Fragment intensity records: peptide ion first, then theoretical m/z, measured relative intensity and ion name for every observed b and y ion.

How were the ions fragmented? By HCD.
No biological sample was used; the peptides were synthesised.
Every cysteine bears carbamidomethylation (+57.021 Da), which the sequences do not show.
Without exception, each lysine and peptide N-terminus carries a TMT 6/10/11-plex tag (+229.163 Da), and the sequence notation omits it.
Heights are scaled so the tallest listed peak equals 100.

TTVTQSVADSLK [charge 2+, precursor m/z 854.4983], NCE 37
576.392 <100> (y3)
376.276 <64> (y1)
432.266 <59> (b2)
531.334 <44> (b3)
331.218 <37> (b1)
762.456 <36> (y5)
847.472 <35> (b6)
632.382 <32> (b4)
1132.605 <32> (b9)
760.440 <28> (b5)
948.556 <26> (y7)
1177.663 <23> (y9)
691.419 <21> (y4)
489.360 <19> (y2)
861.524 <14> (y6)
946.541 <14> (b7)
1017.578 <11> (b8)
1076.615 <9> (y8)
1219.637 <9> (b10)
1377.779 <7> (y11)
1276.731 <6> (y10)
1332.721 <4> (b11)
431.266 <2> (y6++)

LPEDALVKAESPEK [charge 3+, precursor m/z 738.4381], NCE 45
343.254 <100> (b1)
602.371 <60> (y3)
376.276 <58> (y1)
684.377 <55> (b4)
689.403 <37> (y4)
755.414 <25> (b5)
889.483 <25> (y6)
868.498 <19> (b6)
818.446 <13> (y5)
505.318 <9> (y2)
967.566 <9> (b7)
569.350 <8> (b3)
445.245 <6> (y6++)
623.874 <5> (y7++)
765.469 <5> (y10++)
1246.741 <5> (y7)
662.916 <4> (b8++)
673.408 <4> (y8++)
440.307 <3> (b2)
936.030 <3> (y13++)
729.950 <2> (y9++)
698.434 <1> (b9++)
762.956 <1> (b10++)
822.982 <1> (y11++)
887.504 <1> (y12++)
1345.809 <1> (y8)

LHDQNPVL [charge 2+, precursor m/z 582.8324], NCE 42
419.224 <100> (b5++)
362.203 <94> (b4++)
595.340 <72> (b3)
343.254 <49> (b1)
480.313 <43> (b2)
837.442 <29> (b5)
467.751 <21> (b6++)
723.399 <17> (b4)
328.223 <11> (y3)
231.170 <10> (y2)
411.709 <6> (y7++)
132.102 <1> (y1)